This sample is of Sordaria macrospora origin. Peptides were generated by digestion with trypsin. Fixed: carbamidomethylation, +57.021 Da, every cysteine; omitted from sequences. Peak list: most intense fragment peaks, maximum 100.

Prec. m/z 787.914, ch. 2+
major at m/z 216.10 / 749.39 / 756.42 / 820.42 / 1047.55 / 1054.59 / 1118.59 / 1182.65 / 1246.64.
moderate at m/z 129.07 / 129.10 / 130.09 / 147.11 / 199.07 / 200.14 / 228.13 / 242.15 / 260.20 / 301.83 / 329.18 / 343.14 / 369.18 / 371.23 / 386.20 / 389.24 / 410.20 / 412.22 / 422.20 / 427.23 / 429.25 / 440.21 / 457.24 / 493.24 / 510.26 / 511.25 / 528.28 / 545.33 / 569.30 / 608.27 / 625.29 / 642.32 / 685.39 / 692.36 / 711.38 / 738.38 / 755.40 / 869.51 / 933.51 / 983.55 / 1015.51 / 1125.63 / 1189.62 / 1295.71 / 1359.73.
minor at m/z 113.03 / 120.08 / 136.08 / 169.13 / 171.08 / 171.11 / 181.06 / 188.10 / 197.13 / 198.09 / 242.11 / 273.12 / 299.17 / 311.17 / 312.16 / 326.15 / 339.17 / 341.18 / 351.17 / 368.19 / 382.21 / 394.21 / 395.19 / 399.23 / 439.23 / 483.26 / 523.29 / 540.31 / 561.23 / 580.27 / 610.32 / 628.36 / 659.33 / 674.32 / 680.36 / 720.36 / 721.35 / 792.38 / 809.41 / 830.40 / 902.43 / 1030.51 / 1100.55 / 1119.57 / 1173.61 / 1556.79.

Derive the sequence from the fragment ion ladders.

For the precursor at m/z 787.914 in charge state 2+, the neutral mass is 1573.813 Da.

y ions: C-terminus first, starting mass water plus a proton (19.018):
y1 147.11: +128.09 = K
y2 260.20: +113.09 = L/I
y3 389.24: +129.04 = E
y? 545.33: +156.09 = a gap consistent with R, or G + V
y? 692.36: +147.03 = M(+15.99)
y? 749.39: +57.03 = G
y? 820.42: +71.03 = A
y? 933.51: +113.09 = L/I
y? 1047.55: +114.04 = N
y? 1118.59: +71.04 = A
y? 1189.62: +71.03 = A
y? 1246.64: +57.02 = G
y? 1359.73: +113.09 = L/I
MH+ minus the last y ion: 215.09 = a gap consistent with N + T, or Q + S

b series, read from the N-terminus, beginning at a proton (1.007):
b2 216.10: +215.09 = a gap consistent with N + T, or Q + S
b3 329.18: +113.08 = L/I
b4 386.20: +57.02 = G
b5 457.24: +71.04 = A
b6 528.28: +71.04 = A
b7 642.32: +114.04 = N
b8 755.40: +113.08 = L/I

These steps get as far as {215.09}LGAANLAGM(ox){156.09}ELK, leaving the gaps open. Mass does not tell L from I, so L stands for either.

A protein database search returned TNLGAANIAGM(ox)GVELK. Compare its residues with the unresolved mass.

215.09 Da is TN, whose residues add up to 215.091.
156.09 Da is GV, whose residues add up to 156.090.
Its calculated mass is 1573.813 Da, and the precursor gives 1573.813.

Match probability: 99%
Labelled peaks:
- int GA, 129.07
- y1-H2O, 129.10
- y1-NH3, 130.09
- y1, 147.11
- int LG, 171.11
- a2, 188.10
- b2-H2O, 198.09
- b2-NH3, 199.07
- int NL-CO, 200.14
- b2, 216.10
- int NL, 228.13
- int LGA, 242.15
- y2, 260.20
- int ANI, 299.17
- b3-H2O, 311.17
- b3-NH3, 312.16
- b3, 329.18
- b4-H2O, 368.19
- b4-NH3, 369.18
- y3-H2O, 371.23
- b4, 386.20
- y3, 389.24
- a5, 429.25
- b5-H2O, 439.23
- b5-NH3, 440.21
- b5, 457.24
- b6-H2O, 510.26
- b6-NH3, 511.25
- b6, 528.28
- y5, 545.33
- b7-NH3, 625.29
- y6-CH4SO, 628.36
- b7, 642.32
- y14²⁺, 680.36
- y7-CH4SO, 685.39
- y6, 692.36
- b8-NH3, 738.38
- y7, 749.39
- b8, 755.40
- y8-CH4SO, 756.42
- b9-NH3, 809.41
- y8, 820.42
- y9-CH4SO, 869.51
- y9, 933.51
- y10-CH4SO, 983.55
- y10, 1047.55
- y11-CH4SO, 1054.59
- y11, 1118.59
- y12-CH4SO, 1125.63
- y13-CH4SO, 1182.65
- y12, 1189.62
- y13, 1246.64
- y14, 1359.73